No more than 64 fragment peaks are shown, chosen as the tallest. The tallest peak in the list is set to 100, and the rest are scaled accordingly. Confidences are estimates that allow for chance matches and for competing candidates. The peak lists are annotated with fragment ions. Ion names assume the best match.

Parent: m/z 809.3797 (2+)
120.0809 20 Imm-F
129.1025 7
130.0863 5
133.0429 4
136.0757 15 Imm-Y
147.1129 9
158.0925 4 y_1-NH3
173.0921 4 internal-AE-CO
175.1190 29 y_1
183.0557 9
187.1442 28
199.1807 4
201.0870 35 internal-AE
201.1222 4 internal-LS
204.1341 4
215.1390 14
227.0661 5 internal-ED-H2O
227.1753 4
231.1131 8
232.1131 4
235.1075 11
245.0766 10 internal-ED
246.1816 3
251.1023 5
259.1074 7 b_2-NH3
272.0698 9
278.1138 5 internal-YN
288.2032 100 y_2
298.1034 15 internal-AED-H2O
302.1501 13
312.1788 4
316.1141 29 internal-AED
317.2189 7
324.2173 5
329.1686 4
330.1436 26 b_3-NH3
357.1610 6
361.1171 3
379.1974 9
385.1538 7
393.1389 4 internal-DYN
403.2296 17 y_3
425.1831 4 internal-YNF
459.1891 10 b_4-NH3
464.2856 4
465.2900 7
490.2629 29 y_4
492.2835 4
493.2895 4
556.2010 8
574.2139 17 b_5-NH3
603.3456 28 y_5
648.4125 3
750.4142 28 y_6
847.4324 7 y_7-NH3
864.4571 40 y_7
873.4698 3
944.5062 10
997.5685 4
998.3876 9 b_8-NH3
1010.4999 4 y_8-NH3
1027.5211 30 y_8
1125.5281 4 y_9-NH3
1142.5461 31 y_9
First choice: QFAEDYNFLSDIR
Certainty: near certain
Modifications: none; Molecular formula: C73H104N18O24; Calculated mass: 1616.7471 Da; Precursor mass error: -1.4 ppm; Precursor neutral mass: 1616.745 Da

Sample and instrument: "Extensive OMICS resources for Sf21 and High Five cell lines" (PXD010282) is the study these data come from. Species listed for the study: Spodoptera frugiperda and Trichoplusia ni. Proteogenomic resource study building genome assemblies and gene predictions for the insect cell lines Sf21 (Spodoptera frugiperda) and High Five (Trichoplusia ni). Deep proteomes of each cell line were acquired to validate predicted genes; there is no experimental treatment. The sample: strain: Sf21; material: cells; extract: tryptic peptides, high pH reversed-phase prefractionated; method: MaxQuant Andromeda peak list, HCD FTMS. Protease used: trypsin. The software merged each recognised isotope cluster into one peak at charge 1.